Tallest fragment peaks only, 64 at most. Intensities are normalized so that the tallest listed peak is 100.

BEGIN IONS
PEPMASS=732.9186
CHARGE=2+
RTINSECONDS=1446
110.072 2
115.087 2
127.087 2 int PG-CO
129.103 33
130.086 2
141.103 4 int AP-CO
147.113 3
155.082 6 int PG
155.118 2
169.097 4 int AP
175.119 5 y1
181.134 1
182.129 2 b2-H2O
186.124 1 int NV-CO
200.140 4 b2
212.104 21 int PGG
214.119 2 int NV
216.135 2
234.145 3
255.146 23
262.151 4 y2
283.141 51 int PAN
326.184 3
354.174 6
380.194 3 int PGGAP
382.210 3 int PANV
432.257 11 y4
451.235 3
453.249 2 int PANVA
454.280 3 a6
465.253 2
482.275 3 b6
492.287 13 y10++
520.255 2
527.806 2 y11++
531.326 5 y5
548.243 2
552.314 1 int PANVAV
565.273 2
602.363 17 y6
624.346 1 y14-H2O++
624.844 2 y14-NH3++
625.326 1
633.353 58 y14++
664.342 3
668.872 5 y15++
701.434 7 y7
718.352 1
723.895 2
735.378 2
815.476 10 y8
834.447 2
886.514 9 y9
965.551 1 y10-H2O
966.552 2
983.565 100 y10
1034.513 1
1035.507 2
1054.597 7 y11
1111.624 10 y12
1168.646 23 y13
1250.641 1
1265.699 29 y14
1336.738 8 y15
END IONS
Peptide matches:
* KAPGGAPANVAVGISR	99%
Modifications: none | Elemental formula: C63H109N21O19 | Calculated mass: 1463.8209 Da | Error: +1.2 ppm | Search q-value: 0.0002 | Stretches of unproven order: G13-I14

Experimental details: Digested with trypsin. Spectra were acquired by HCD fragmentation.